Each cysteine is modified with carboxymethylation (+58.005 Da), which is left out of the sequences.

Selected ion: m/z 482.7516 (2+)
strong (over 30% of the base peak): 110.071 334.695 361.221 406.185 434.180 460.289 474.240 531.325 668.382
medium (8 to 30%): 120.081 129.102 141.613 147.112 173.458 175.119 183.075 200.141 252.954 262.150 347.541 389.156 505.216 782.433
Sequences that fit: {"[+27.9949]-GPNHAVVSR": "90%"}
PTMs: formylation on the N-terminus; Elemental formula: C40H65N15O13; Monoisotopic mass: 963.4886 Da; Species: Bos taurus; Precursor neutral mass: 963.489 Da; Residues whose order the peaks leave open: G1-P2
Peaks accounted for: 175.119 (y1) | 262.150 (y2) | 361.221 (y3) | 460.289 (y4) | 531.325 (y5) | 668.382 (y6) | 334.695 (y6^2) | 782.433 (y7) | 183.075 (b2) | 434.180 (b4) | 505.216 (b5) | 406.185 (a4) | 474.240 (precursor-NH3^2) | 110.071 (immonium H)

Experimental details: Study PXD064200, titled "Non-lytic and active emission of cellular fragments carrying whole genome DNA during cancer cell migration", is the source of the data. Sampled organism(s): Mus musculus. The study characterises large non-lytic cellular fragments, termed motile vesicles (MoVes), released by migrating cancer cells, and asks whether they carry genomic DNA and distinct proteins. Vesicle proteins isolated from the conditioned medium of mouse 4T1 breast cancer cells were profiled by LC-MS/MS. Only one run is deposited here, so no comparisons are supported. enzyme=trypsin. The measurements were made on Orbitrap Fusion.